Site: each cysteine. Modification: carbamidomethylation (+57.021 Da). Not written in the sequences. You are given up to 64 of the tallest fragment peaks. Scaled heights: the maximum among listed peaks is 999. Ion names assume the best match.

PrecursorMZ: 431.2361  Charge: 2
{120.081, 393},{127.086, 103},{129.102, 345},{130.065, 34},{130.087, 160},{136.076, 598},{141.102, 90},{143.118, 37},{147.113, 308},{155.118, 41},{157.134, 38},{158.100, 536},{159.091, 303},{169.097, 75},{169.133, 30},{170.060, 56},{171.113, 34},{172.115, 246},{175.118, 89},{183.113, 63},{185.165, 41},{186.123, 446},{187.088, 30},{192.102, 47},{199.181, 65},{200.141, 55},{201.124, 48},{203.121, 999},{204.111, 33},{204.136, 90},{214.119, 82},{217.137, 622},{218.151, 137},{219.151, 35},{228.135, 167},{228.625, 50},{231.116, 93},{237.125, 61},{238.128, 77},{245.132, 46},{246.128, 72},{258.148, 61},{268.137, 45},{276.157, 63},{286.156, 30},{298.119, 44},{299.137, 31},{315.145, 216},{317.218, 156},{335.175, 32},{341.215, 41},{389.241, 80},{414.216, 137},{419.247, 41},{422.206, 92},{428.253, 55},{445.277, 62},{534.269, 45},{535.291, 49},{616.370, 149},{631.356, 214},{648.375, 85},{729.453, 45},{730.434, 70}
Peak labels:
147.113,y1+ +K
218.151,y2+ +A
317.218,y3+ +V
445.277,y4+ +Q
631.356,y5+ +W
231.116,b2+ +MV
129.102,y1-H2O+
130.087,y1-NH3+
200.141,y2-H2O+
201.124,y2-NH3+
428.253,y4-NH3+
203.121,a2+
414.216,int(VWQ)
159.091,imm. W
Top candidate: MVWQVAK
Reliability: 99%
Molecular formula: C40H64N10O9S
Precursor mass error: -0.2 ppm
Cleavages seen: 5 of 6
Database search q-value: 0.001
Residues whose order the peaks leave open: M1-V2

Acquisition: Protein cleavage by trypsin. Acquired on Q Exactive HF with HCD.